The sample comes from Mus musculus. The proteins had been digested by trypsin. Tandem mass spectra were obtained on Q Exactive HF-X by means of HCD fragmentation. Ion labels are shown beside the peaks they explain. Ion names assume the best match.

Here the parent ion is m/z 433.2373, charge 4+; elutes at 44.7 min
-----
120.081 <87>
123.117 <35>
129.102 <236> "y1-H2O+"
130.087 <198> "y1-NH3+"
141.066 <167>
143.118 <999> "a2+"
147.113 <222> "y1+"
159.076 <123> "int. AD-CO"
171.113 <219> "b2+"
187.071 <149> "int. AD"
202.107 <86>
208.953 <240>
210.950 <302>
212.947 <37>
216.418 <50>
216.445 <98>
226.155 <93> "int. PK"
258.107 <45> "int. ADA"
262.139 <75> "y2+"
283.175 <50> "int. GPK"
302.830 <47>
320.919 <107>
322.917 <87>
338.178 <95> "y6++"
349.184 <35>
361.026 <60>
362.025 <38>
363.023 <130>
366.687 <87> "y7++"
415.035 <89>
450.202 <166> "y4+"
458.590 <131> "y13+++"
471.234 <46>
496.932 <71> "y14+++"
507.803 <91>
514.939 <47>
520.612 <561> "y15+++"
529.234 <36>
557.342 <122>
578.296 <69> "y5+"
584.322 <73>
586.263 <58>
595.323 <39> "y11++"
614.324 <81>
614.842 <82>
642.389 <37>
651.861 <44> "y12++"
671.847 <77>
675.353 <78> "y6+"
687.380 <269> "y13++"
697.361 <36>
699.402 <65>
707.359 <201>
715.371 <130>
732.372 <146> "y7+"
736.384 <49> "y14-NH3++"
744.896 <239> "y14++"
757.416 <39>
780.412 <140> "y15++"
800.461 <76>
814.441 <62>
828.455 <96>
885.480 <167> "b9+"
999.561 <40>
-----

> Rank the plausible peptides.
1. AVADAIRTSLGPKGMDK (99%)

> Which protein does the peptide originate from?
T-complex protein 1 subunit delta (Cct4, P80315), residues 43 to 59.

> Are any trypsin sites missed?
2 in total, after R7 and K13.

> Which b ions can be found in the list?
b2 and b9.